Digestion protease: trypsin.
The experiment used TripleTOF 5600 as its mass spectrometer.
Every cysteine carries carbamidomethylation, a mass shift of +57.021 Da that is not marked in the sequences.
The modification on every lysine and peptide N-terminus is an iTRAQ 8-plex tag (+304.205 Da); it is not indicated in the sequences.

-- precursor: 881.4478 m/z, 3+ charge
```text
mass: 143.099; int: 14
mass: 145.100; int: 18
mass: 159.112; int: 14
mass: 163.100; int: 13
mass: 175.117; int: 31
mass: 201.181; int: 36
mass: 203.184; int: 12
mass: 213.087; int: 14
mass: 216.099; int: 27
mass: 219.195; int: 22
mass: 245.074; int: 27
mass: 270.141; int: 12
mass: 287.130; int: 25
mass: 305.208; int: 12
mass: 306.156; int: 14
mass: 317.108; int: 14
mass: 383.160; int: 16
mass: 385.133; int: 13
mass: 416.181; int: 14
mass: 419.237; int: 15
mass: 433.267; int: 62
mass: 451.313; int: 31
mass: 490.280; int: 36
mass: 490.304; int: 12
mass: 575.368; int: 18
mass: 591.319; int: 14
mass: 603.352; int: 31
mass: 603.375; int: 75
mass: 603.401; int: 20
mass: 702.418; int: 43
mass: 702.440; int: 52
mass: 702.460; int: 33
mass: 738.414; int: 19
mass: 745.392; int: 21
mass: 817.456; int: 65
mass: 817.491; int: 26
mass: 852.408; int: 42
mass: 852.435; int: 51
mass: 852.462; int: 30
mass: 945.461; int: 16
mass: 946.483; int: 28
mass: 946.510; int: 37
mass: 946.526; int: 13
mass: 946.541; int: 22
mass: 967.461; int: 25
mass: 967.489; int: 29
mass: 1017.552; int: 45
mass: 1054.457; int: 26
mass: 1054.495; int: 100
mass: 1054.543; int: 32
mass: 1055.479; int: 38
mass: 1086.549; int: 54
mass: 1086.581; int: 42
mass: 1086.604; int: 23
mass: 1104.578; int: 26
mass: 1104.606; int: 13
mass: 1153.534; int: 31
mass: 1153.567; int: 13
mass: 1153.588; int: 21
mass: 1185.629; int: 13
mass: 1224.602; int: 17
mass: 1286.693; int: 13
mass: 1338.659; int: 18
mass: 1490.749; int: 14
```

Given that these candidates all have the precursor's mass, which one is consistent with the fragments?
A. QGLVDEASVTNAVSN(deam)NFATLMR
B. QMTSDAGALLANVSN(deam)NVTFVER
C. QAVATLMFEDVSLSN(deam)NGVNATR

The peptide is QGLVDEASVTNAVSN(deam)NFATLMR (A). The matched b and y ions number 17 for A, 2 for B and 3 for C.

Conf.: 0.98
Fragment annotation:
175.117  y_1+
216.099  internal TN
245.074  internal DE
305.208  cleaved tag
306.156  y_2+
317.108  internal SN(deam)N
419.237  y_3+
433.267  b_1+
490.280  b_2+
575.368  a_3+
591.319  y_5+
603.375  b_3+
702.440  b_4+
817.456  b_5+
852.435  y_7+
946.510  b_6+
967.461  y_8+
1017.552  b_7+
1054.495  y_9+
1086.581  b_8-H2O+
1104.578  b_8+
1153.567  y_10+
1185.629  b_9-H2O+
1224.602  y_11+
1286.693  b_10-H2O+
1338.659  y_12+